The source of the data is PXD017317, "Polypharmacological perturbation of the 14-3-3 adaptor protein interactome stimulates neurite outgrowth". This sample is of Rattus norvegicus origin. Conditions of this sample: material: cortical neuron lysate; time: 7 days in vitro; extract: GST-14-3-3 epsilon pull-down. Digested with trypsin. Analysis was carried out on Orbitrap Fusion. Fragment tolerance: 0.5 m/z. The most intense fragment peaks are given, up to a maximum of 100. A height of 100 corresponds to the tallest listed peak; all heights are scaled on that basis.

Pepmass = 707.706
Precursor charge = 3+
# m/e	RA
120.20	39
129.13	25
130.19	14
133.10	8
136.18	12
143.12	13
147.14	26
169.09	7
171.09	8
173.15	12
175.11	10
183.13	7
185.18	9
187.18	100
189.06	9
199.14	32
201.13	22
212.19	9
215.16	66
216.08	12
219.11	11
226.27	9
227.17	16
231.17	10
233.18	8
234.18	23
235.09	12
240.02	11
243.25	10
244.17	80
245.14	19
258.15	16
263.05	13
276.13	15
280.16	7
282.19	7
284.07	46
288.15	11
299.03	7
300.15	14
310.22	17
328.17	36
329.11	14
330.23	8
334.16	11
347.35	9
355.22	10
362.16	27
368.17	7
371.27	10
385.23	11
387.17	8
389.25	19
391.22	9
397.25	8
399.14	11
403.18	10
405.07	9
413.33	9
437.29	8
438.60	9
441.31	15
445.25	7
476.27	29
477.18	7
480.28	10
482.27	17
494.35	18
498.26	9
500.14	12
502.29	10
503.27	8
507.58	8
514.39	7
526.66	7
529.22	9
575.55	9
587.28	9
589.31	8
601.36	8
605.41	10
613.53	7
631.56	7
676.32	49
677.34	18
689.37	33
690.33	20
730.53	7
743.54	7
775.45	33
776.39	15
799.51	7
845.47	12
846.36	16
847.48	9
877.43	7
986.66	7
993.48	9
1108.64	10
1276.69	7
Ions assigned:
* 120.20 = F immonium
* 129.13 = y1-H2O
* 147.14 = y1
* 187.18 = a2
* 215.16 = b2
* 258.15 = y2-H2O
* 276.13 = y2
* 300.15 = a3
* 310.22 = b3-H2O
* 328.17 = b3
* 371.27 = y3-H2O
* 389.25 = y3
* 413.33 = a4
* 441.31 = b4
* 476.27 = y4
* 477.18 = y4 M+1
* 507.58 = b10++
* 587.28 = y5-H2O
* 601.36 = a6
* 605.41 = y5
* 676.32 = y6
* 677.34 = y6 M+1
* 730.53 = b7
* 775.45 = y7
* 776.39 = y7 M+1
* 845.47 = b8
* 846.36 = y8
* 847.48 = y8 M+1
* 993.48 = y9
* 1108.64 = y10
* 1276.69 = y12
Top hit: TILLSTTDPADFAVAESLEK
P(correct): 99%
Could also be: n/a
Chemical formula: C94H153N21O34
Theoretical neutral mass: 2120.0889 Da
Matched intensity: 43%
Bonds covered: 15 of 19
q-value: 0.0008
Residues the ladder does not order: T1-I2, S5-T7, P9-A10